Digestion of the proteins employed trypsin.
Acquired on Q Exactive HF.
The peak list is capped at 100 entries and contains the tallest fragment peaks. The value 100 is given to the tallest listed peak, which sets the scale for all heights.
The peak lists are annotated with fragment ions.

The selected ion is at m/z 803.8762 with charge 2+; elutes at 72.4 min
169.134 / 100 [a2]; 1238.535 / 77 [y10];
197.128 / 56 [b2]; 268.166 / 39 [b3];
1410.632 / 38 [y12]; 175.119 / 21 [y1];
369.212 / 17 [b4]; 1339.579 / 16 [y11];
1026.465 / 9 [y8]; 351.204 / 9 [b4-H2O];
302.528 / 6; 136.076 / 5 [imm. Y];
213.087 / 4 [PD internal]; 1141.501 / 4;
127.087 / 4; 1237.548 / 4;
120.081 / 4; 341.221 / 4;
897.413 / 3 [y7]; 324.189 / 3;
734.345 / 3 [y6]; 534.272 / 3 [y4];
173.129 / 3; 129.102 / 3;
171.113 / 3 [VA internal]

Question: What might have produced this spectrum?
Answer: PVATPDQ[Deamidated]YAEMLDR
Conf.: 99%
Alternatives: -

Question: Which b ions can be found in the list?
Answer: b2, b3 and b4.

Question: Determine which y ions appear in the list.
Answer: y1, y4, y6, y7, y8, y10, y11 and y12.

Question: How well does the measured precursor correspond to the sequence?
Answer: Compared with the calculated m/z (803.8745), the error amounts to +2.1 ppm.